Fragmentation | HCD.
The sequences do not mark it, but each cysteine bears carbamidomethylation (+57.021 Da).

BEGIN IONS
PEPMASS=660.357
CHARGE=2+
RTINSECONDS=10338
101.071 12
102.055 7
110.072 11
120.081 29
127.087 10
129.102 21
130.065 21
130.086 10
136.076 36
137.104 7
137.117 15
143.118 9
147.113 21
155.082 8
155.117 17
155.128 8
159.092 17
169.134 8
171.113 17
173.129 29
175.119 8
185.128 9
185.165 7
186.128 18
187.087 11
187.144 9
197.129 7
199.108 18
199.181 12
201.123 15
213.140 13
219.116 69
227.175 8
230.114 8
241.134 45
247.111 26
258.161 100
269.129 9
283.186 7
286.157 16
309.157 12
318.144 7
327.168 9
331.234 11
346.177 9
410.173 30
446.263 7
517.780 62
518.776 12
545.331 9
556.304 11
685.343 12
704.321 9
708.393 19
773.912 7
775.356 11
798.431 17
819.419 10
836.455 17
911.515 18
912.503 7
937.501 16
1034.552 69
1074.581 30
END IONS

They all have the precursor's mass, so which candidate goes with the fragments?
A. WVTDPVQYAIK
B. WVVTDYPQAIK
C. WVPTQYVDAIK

Choice C, WVPTQYVDAIK. b and y ions matched to peaks: 5 for A, 5 for B and 10 for C.

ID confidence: 99%
Peak labels:
147.113 y1
331.234 y3
446.263 y4
545.331 y5
708.393 y6
836.455 y7
937.501 y8
1034.552 y9
517.780 y9^2
286.157 b2
129.102 y1-H2O
130.086 y1-NH3
819.419 y7-NH3
258.161 a2
309.157 internal PTQ-H2O
327.168 internal PTQ
704.321 internal PTQYVD
101.071 imm. Q
136.076 imm. Y
159.092 imm. W